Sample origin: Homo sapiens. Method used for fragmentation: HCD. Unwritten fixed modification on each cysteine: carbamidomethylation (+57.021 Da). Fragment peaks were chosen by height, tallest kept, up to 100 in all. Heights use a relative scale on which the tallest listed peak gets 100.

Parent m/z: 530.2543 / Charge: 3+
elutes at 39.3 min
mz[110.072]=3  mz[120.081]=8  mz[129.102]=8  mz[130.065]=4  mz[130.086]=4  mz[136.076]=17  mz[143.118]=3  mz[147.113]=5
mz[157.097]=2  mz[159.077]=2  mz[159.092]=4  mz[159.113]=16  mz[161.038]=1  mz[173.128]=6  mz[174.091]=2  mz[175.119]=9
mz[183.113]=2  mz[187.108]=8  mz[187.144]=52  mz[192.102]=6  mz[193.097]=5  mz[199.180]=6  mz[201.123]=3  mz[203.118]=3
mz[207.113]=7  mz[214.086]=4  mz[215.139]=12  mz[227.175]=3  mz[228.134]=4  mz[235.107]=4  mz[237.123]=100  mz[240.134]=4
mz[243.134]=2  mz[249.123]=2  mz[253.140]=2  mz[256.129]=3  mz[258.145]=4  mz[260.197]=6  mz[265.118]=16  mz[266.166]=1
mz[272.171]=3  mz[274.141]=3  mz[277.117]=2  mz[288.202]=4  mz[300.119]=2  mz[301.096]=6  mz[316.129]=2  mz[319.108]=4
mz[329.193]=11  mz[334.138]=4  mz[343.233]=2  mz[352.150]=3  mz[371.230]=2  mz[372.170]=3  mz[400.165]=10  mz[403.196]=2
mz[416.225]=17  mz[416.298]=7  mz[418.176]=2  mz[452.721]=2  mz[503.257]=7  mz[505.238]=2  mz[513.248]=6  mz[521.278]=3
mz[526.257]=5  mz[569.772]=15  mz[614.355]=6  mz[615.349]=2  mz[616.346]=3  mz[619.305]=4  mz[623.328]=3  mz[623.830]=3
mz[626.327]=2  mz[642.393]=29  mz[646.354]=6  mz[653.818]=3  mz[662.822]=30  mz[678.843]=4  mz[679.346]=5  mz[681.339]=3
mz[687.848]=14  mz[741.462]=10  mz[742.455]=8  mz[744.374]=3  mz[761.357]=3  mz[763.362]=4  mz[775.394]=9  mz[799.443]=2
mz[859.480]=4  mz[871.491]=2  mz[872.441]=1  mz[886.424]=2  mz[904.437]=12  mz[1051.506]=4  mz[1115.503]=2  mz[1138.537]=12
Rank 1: TYSVSFEEDDKIR
Reliability: 99%
Runners-up: -
Mods: none
Calculated monoisotopic mass: 1587.7417 Da
Error: -0.4 ppm
Explained intensity: 47%
Protein match: Transmembrane 9 superfamily member 2 (TM9SF2, Q99805)
Location: 270-282
Organism: Homo sapiens
Order taken from the database: T1-Y2
Labelled peaks: 120.081 -> immonium F, 136.076 -> immonium Y, 159.113 -> int. SV-CO, 175.119 -> y1, 187.108 -> int. SV, 207.113 -> int. SF-CO, 235.107 -> int. SF, 237.123 -> a2, 249.123 -> int. FE-CO, 256.129 -> int. SVS-H2O, 265.118 -> b2, 266.166 -> y4++, 274.141 -> int. SVS, 277.117 -> int. FE, 288.202 -> y2, 334.138 -> b3-H2O, 352.150 -> b3, 416.298 -> y3, 452.721 -> y7++, 526.257 -> y8++, 569.772 -> y9++, 619.305 -> y10++, 646.354 -> y5, 653.818 -> y11-H2O++, 662.822 -> y11++, 775.394 -> y6, 886.424 -> y7-H2O, 904.437 -> y7, 1051.506 -> y8, 1138.537 -> y9